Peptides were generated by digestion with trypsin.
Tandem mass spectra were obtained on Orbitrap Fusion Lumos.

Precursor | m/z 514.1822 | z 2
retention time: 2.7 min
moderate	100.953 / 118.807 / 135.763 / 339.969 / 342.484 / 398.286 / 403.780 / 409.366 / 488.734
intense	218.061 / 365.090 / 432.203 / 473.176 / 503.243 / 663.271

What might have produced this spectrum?
C[Carbamidomethyl]GM[Oxidation]C[Carbamidomethyl]APC[Carbamidomethyl]R - 99%

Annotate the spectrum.
432.20,y_3+
663.27,y_5+
503.24,y_4+
218.06,b_2+
365.09,b_3+

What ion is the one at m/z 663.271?
It is y_5+ at m/z 663.271: the last 5 residues (CAPCR), charge 1+.

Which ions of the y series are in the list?
y3, y4 and y5.

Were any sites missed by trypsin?
No, none.